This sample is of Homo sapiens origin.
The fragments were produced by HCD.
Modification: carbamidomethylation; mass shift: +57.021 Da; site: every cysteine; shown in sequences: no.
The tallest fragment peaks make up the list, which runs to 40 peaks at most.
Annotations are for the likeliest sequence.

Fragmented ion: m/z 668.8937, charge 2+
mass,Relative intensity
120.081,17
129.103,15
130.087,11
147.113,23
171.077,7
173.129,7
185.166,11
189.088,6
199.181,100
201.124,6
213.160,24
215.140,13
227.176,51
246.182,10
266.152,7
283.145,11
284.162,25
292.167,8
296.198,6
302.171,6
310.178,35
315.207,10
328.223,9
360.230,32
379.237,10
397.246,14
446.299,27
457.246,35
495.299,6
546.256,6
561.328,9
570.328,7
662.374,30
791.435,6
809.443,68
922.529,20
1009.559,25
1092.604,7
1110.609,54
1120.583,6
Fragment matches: 120.081 is immonium F | 129.103 is y1-H2O | 130.087 is y1-NH3 | 147.113 is y1 | 171.077 is internal TS-H2O | 173.129 is internal SL-CO | 185.166 is internal LV-CO | 189.088 is internal TS | 199.181 is a2 | 201.124 is internal SL | 213.160 is internal LV | 215.140 is internal LT | 227.176 is b2 | 246.182 is y2 | 284.162 is internal LTS-H2O | 302.171 is internal LTS | 328.223 is b3 | 397.246 is b4-H2O | 446.299 is y4 | 561.328 is y5 | 662.374 is y6 | 791.435 is y7-H2O | 809.443 is y7 | 922.529 is y8 | 1009.559 is y9 | 1092.604 is y10-H2O | 1110.609 is y10
Peptide matches:
1. ILTSLFTDSLVK (99%)
Modifications: none | Elemental formula: C62H105N13O19 | Precursor mass error: +5.9 ppm | Bond coverage: 9 of 11 | Protein match: eIF5-mimic protein 1 (BZW2, Q9Y6E2) | Organism: Homo sapiens